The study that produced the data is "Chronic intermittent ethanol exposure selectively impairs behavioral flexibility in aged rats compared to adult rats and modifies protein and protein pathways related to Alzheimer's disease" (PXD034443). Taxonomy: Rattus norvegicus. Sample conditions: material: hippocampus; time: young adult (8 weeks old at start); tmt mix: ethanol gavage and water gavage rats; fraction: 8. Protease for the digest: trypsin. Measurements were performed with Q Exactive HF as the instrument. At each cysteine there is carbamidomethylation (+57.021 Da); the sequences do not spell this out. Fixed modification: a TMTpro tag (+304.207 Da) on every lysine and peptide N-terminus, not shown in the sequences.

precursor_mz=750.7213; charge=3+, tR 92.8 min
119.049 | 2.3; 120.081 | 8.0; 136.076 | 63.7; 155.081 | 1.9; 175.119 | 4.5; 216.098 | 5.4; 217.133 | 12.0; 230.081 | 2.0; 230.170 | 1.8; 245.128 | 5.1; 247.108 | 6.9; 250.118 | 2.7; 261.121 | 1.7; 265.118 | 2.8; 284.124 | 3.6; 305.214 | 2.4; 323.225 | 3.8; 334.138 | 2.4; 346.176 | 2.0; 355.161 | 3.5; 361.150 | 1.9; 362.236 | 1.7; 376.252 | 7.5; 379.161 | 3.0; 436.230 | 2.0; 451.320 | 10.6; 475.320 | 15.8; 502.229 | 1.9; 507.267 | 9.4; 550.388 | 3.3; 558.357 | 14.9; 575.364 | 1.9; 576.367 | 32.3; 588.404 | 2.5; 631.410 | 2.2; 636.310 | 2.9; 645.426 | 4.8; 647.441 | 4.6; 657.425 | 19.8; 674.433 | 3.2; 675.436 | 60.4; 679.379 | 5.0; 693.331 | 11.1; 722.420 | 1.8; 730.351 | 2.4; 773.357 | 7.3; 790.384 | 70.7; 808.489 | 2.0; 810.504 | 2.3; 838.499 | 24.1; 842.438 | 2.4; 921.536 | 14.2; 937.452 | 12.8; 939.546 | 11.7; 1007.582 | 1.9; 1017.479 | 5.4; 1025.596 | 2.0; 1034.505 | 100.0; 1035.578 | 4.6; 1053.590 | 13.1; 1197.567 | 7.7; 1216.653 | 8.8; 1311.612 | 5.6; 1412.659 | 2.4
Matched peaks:
120.081	imm(F)
136.076	imm(Y)
155.081	int PG
175.119	y1
216.098	int TN
217.133	int PF-CO
245.128	int PF
247.108	int YT-H2O
261.121	int YP
265.118	int YT
284.124	int PGE
305.214	tag ion
355.161	int PGEA
361.150	int YTN-H2O
376.252	b1
379.161	int YTN
436.230	y3
475.320	b2
502.229	int PGEAF
507.267	y4
558.357	b3-H2O
576.367	b3
636.310	y5
647.441	a4
657.425	b4-H2O
675.436	b4
693.331	y6
773.357	y7-NH3
790.384	y7
810.504	a5
838.499	b5
921.536	b6-H2O
937.452	y8
939.546	b6
1017.479	y9-NH3
1025.596	a7
1034.505	y9
1035.578	b7-H2O
1053.590	b7
1197.567	y10
1216.653	b8
1311.612	y11
1412.659	y12
Peptide candidates:
* AVTVYTNYPFPGEAFNR (99%)
Formula: C99[13C]7H153N23[15N]2O29
Cleavages seen: 15 of 16
Protein match: Glycogen debranching enzyme (Agl, A6HVA9)
Position in protein: 43-59
Neutral mass: 2249.142 Da
Order not shown by the fragments: F15-N16